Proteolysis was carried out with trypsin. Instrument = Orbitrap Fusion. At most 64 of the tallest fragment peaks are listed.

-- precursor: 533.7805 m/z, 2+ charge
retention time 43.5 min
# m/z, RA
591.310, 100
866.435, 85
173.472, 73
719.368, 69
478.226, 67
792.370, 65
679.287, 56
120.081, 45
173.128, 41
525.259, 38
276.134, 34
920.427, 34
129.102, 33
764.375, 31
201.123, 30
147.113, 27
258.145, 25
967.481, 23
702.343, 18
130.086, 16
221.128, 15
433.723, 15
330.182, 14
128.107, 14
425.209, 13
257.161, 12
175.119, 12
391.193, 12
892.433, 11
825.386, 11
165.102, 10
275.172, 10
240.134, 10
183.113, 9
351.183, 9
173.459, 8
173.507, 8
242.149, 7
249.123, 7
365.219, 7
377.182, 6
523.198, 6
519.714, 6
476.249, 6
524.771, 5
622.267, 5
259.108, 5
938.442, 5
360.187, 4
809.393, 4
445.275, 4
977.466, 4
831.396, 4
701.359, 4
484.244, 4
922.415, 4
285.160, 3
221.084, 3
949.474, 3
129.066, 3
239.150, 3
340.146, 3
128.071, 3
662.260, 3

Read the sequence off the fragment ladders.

The neutral mass calculated from the precursor m/z 533.7805 and charge 2+ is 1065.546 Da.

y series, C-terminal end first, starting from the mass of water plus a proton (19.018):
y1 175.119: +156.101 = R
y3 391.193: +216.074 = perhaps D + T, or E + S (order unknown)
y4 478.226: +87.033 = S
y5 591.310: +113.084 = L/I
y6 719.368: +128.058 = Q
y7 866.435: +147.067 = F
y8 967.481: +101.046 = T
From: last y ion; to: whole peptide (MH+); difference: 99.07 = V

b-ion series, N-terminus onward, starting at 1.007 (a proton):
b2 201.123: +200.116 = perhaps L/I + S, or T + V (order unknown)
b4 476.249: +275.126 = perhaps F + Q, or K + M(+15.99) (order unknown)
b(n) 892.433: +416.184 = a gap, not read here
From the last b ion to the whole peptide (MH+, less water): 156.11 = R

That gives VTFQLS[216.074 Da]R; these steps do not settle the rest. Leu and Ile weigh the same, so both are written L.

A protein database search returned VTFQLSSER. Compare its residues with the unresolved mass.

The gap of 216.074 is SE, calculated 216.075.
Its calculated mass is 1065.545 Da, and the precursor gives 1065.546.

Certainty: 0.99
Peak annotations:
- y1 +R, 175.119
- y3 +SE, 391.193
- y4 +S, 478.226
- y5 +L, 591.310
- y6 +Q, 719.368
- y6^2+, 360.187
- y7 +F, 866.435
- y7^2+, 433.723
- y8 +T, 967.481
- y8^2+, 484.244
- b2 +VT, 201.123
- b4 +FQ, 476.249
- b8, 892.433
- y6-18, 701.359
- y6-17, 702.343
- y6-18^2+, 351.183
- y7-17^2+, 425.209
- y8-18, 949.474
- b2-18, 183.113
- b3-18, 330.182
- a2, 173.128
- parent-18^2+, 524.771
- int. TF-28, 221.128
- int. QL, 242.149
- int. TF, 249.123
- int. FQ, 276.134
- int. TFQ, 377.182
- imm. F, 120.081